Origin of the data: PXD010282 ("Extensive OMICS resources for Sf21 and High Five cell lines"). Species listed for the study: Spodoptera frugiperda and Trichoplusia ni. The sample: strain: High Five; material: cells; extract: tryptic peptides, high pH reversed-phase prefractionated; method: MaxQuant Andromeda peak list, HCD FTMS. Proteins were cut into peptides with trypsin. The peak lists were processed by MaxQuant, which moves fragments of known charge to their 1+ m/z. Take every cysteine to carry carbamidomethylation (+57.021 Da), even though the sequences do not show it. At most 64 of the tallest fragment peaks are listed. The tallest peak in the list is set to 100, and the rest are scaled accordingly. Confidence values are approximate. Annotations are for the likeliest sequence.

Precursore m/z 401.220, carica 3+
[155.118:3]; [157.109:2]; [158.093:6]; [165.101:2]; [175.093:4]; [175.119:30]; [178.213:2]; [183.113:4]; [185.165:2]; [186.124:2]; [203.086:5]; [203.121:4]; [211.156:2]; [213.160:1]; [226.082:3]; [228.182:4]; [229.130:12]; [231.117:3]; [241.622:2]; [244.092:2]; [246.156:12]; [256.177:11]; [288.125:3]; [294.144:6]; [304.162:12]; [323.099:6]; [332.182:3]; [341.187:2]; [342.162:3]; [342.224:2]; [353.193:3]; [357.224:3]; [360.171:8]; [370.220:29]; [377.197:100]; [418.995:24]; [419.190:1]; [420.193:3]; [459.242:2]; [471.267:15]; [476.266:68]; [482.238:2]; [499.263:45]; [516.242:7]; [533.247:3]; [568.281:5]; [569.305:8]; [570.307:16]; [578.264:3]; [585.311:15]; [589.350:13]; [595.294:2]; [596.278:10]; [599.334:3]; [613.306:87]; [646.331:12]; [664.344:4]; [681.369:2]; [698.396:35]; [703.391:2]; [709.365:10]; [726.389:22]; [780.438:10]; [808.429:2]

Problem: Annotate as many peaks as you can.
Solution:
m/z 377.197: y3
m/z 613.306: b5
m/z 476.266: y4
m/z 499.263: b4
m/z 698.396: a6
m/z 175.119: y1
m/z 370.220: b3
m/z 726.389: b6
m/z 471.267: a4
m/z 585.311: a5
m/z 589.350: y5
m/z 229.130: y2-NH3
m/z 246.156: y2
m/z 256.177: b2
m/z 709.365: b6-NH3
m/z 596.278: b5-NH3
m/z 360.171: y3-NH3
m/z 158.093: y1-NH3
m/z 203.086: int. MA
m/z 203.121: int. VM-CO
m/z 228.182: a2
m/z 226.082: int. NE-H2O
m/z 353.193: b3-NH3
m/z 231.117: int. VM
m/z 342.224: a3
m/z 185.165: int. LV-CO
m/z 459.242: y4-NH3
m/z 703.391: y6
m/z 482.238: b4-NH3
m/z 244.092: int. NE
m/z 241.622: b4-NH3(2+)
m/z 157.109: y1-H2O
m/z 595.294: b5-H2O
m/z 808.429: b7-NH3
m/z 213.160: int. LV

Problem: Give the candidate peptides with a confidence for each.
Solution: RVNENLVMAR, near certain, 99%

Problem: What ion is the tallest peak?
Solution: Peak at m/z 377.197, assigned y3: the last 3 residues (MAR), charge 1+.

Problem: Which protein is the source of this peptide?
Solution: Dipeptidyl peptidase 3 (LOC113495042, A0A7E5VMK3, Trichoplusia ni), residues 299 to 308.